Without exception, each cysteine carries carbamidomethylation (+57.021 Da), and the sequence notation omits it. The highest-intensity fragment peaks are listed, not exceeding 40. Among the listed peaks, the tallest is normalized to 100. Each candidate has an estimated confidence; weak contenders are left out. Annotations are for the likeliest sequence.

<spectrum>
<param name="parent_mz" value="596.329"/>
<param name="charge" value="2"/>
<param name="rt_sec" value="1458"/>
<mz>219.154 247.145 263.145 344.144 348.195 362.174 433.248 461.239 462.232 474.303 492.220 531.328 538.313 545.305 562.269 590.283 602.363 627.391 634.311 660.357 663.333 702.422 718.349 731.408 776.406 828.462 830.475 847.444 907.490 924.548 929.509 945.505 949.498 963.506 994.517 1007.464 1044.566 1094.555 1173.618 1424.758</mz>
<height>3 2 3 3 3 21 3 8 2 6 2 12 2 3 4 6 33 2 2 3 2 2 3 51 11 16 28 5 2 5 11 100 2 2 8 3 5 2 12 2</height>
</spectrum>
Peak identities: y_4 = 474.303, y_5 = 531.328, y_6 = 602.363, y_7 = 731.408, y_8 = 830.475, y_9 = 945.505, y_10 = 1044.566, b_2 = 247.145, b_3 = 362.174, b_4 = 461.239, b_5 = 590.283, b_7 = 718.349, a_4 = 433.248, internal-DVE = 344.144
Peptide matches:
1. FVDVEAGVVTR: high, 99%
Formula: C53H86N14O17 | Calculated monoisotopic mass: 1190.6295 Da | Matched intensity: 71% | Backbone bonds with an ion: 7 of 10 | Measured neutral mass: 1190.643 Da | Order not shown by the fragments: V8-R11

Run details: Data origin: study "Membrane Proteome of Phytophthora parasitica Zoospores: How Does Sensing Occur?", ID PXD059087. Sample species: Phytophthora nicotianae. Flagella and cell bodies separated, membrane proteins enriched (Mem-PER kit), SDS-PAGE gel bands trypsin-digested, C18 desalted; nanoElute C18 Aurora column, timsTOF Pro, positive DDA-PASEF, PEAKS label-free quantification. Sample details: material: zoospore flagella membrane fraction; time: zoospore stage; medium: V8 liquid medium, then 2% water agar for 7 days, zoospores released in water; extract: membrane-enriched (Mem-PER), SDS-PAGE gel band in-gel tryptic digest. Digest: trypsin. Analysis was carried out on timsTOF Pro.